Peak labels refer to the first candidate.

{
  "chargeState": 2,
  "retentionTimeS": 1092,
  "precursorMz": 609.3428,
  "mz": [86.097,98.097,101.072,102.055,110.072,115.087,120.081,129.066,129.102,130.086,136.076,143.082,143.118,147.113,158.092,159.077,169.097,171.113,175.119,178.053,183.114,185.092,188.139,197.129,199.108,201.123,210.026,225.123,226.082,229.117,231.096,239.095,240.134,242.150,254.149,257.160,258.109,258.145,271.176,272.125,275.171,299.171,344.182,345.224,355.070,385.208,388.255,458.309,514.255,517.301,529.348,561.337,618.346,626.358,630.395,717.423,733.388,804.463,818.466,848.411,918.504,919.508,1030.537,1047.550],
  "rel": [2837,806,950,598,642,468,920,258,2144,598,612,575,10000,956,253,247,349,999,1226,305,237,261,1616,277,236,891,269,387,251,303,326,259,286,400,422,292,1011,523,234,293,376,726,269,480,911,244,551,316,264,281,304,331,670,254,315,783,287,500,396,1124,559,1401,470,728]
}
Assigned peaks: 147.11: y1, 275.17: y2, 388.26: y3, 517.30: y4, 618.35: y5, 818.47: y7, 919.51: y8, 171.11: b1, 299.17: b2, 129.10: y1-H2O, 130.09: y1-NH3, 257.16: y2-H2O, 258.15: y2-NH3, 1030.54: y9-NH3, 143.12: a1, 271.18: a2, 183.11: internal TV-H2O, 201.12: internal TV, 231.10: internal TE, 242.15: internal LQ, 344.18: internal TEL, 86.10: imm L/I, 101.07: imm Q, 102.06: imm E
Candidate peptides:
1) (+57.02)-IQTTVTELQK 90%
Modified residues: carbamidomethylation on the N-terminus; Elemental formula: C52H92N14O19; Monoisotopic mass: 1216.6663 Da; Intensity explained: 58%; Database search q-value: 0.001; Species: Homo sapiens; Measured neutral mass: 1216.671 Da; Residues the ladder does not order: T4-V5

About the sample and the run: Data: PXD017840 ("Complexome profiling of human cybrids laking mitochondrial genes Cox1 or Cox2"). In terms of species, the sample is from Homo sapiens. Experimental condition: run type: fraction series; strain: 143B osteosarcoma-derived cybrid; genotype: lacking mitochondrial MT-CO1 (Cox1); extract: blue-native gel slice, in-gel tryptic digest; fraction: 36. The protein sample was treated with trypsin for digestion. These are HCD spectra acquired on Q Exactive.